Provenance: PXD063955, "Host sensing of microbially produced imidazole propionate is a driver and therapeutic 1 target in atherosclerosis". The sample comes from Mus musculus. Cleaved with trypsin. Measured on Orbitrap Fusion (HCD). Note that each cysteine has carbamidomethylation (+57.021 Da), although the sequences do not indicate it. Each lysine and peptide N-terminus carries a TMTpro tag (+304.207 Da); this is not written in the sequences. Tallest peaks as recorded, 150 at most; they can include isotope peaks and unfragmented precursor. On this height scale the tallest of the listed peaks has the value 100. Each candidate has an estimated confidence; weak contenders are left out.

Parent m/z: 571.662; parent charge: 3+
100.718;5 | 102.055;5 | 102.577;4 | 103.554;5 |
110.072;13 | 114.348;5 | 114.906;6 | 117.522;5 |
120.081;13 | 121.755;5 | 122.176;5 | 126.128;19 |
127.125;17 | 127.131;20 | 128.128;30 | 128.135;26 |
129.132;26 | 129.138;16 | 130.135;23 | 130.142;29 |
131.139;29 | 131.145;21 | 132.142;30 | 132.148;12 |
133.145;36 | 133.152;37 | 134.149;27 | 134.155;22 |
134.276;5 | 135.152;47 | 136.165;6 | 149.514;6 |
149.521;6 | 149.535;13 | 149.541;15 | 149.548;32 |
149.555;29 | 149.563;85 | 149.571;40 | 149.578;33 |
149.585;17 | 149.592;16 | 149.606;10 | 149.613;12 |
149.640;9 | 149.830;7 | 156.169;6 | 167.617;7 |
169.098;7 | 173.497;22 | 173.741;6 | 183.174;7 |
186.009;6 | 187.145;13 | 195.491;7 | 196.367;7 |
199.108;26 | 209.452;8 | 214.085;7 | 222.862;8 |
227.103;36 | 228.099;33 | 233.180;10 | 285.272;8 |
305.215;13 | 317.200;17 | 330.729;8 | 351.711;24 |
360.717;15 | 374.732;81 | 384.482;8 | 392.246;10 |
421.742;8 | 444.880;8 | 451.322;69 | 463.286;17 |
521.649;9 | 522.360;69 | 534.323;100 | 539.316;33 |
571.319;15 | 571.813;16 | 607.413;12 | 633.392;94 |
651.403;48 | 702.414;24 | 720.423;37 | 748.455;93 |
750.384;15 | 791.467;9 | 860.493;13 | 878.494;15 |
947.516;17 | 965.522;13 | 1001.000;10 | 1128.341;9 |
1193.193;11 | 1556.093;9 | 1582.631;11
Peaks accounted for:
mz,ion
451.322,y1
522.360,y2
651.403,y3
748.455,y4
374.732,y4²⁺
392.246,b1
463.286,b2
534.323,b3
633.392,b4
720.423,b5
791.467,b6
878.494,b7
965.522,b8
317.200,y3-H2O²⁺
702.414,b5-H2O
947.516,b8-H2O
199.108,internal PE-CO
227.103,internal PE
102.055,E immonium
305.215,whole tag
126.128,reporter ion
127.125,reporter ion
127.131,reporter ion
128.128,reporter ion
128.135,reporter ion
129.132,reporter ion
129.138,reporter ion
130.135,reporter ion
130.142,reporter ion
131.139,reporter ion
131.145,reporter ion
132.142,reporter ion
132.148,reporter ion
133.145,reporter ion
133.152,reporter ion
134.149,reporter ion
134.155,reporter ion
135.152,reporter ion
Interpretation: SAAVSASSPEAK, 99%
Modified residues: only the fixed ones
Chemical formula: C61[13C]14H127N15[15N]4O25
Monoisotopic mass: 1711.9602 Da
Share of listed intensity explained: 61%
Bond coverage: 11 of 11
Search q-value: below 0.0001
Protein: DNA mismatch repair protein Msh6 (Msh6, P54276)
Organism: Mus musculus
Measured neutral mass: 1711.964 Da
Order taken from the database: none